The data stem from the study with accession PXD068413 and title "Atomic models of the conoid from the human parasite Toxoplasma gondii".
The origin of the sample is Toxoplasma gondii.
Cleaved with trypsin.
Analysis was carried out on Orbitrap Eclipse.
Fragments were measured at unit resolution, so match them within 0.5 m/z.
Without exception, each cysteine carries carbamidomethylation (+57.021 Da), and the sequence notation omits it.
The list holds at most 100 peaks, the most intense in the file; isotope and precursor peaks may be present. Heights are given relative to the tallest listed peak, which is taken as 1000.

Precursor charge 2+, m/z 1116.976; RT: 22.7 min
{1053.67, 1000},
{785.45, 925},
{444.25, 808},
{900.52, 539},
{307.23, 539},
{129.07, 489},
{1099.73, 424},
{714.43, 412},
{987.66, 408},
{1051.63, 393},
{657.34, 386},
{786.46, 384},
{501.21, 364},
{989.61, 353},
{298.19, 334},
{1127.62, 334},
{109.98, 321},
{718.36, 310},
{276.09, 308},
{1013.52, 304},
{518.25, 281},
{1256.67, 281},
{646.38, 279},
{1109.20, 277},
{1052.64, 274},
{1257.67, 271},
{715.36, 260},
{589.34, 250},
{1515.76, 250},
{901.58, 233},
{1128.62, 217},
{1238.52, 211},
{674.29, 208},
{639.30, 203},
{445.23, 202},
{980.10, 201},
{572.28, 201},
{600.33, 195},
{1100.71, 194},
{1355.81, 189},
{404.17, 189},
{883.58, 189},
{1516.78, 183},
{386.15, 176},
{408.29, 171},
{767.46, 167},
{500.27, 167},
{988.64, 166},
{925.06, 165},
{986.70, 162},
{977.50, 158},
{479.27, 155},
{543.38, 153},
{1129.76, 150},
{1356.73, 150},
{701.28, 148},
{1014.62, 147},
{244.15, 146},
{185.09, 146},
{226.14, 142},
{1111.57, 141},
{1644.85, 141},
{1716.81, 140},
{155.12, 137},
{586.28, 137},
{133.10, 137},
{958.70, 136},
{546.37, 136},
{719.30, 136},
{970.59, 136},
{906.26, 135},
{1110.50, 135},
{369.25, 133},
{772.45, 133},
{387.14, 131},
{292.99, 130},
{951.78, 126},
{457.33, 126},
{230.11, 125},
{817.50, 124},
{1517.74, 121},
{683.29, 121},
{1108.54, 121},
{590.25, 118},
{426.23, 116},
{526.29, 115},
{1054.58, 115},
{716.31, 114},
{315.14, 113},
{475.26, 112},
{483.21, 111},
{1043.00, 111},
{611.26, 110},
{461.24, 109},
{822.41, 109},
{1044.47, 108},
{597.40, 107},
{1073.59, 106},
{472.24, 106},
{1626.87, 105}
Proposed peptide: CDKNAECVENLDAGGGVHCK, 0.99
Formula: C87H141N29O34S3 | Calculated monoisotopic mass: 2231.9358 Da | Intensity explained: 50% | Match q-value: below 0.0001 | Order taken from the database: C1-D2, C19-K20
Marked peaks: 109.98 (imm. H) | 133.10 (a1) | 276.09 (b2) | 307.23 (y2) | 386.15 (b3-18) | 404.17 (b3) | 426.23 (y3-18) | 444.25 (y3) | 445.23 (y3 M+1) | 500.27 (b4-18) | 501.21 (b4-17) | 518.25 (b4) | 526.29 (y4-17) | 543.38 (y4) | 572.28 (b5-17) | 589.34 (b5) | 590.25 (b5 M+1) | 600.33 (y5) | 639.30 (y6-18) | 657.34 (y6) | 701.28 (b6-17) | 714.43 (y7) | 718.36 (b6) | 719.30 (b6 M+1) | 767.46 (y8-18) | 785.45 (y8) | 786.46 (y8 M+1) | 900.52 (y9) | 901.58 (y9 M+1) | 977.50 (b8) | 1013.52 (y10) | 1014.62 (y10 M+1) | 1127.62 (y11) | 1128.62 (y11 M+1) | 1256.67 (y12) | 1257.67 (y12 M+1) | 1355.81 (y13) | 1356.73 (y13 M+1) | 1515.76 (y14) | 1516.78 (y14 M+1) | 1644.85 (y15)